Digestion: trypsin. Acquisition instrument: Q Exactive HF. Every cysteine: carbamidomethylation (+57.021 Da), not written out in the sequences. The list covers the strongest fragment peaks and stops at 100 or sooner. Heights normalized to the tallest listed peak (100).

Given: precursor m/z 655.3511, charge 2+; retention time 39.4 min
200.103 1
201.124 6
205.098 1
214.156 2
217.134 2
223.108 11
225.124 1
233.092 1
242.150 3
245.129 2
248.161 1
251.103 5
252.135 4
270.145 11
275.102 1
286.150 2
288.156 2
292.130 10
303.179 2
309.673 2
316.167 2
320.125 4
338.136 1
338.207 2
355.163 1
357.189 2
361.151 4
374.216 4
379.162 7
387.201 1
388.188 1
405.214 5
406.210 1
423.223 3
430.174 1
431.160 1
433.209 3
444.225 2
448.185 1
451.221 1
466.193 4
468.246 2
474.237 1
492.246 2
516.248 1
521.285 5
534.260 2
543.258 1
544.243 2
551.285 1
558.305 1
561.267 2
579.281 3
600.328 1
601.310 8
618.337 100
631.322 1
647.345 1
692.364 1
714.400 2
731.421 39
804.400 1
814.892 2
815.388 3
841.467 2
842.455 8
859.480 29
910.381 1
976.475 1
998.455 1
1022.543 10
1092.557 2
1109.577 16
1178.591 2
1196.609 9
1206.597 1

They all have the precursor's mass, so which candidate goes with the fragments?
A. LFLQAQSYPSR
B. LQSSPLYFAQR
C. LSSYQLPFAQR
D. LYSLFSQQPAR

Selected: C, LSSYQLPFAQR. The matched b and y ions number 1 for A, 5 for B, 15 for C and 1 for D.

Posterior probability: 0.99
Ions assigned:
  618.337 y5
  731.421 y6
  859.480 y7
  1109.577 y9
  270.145 b3-H2O
  223.108 internal-SY-CO
  292.130 internal-YQ
  1022.543 y8
  1196.609 y10
  842.455 y7-NH3
  601.310 y5-NH3
  379.162 internal-SYQ
  201.124 b2
  405.214 internal-YQL
  521.285 y4
  251.103 internal-SY
  374.216 y3
  361.151 internal-SYQ-H2O
  466.193 internal-SSYQ
  320.125 internal-SSY-H2O
  579.281 b5
  423.223 a4
  433.209 b4-H2O
  242.150 internal-QL
  309.673 y5^2
  714.400 y6-NH3
  303.179 y2
  214.156 internal-QL-CO
  316.167 internal-PFA
  288.156 b3
  561.267 b5-H2O
  444.225 internal-PFAQ
  245.129 internal-PF
  357.189 y3-NH3
  217.134 internal-PF-CO
  1092.557 y9-NH3
  492.246 internal-SYQL
  286.150 y2-NH3
  1178.591 y10-H2O
  233.092 internal-SY-H2O
  451.221 b4
  338.136 internal-SSY
  692.364 b6
  551.285 a5
  200.103 internal-AQ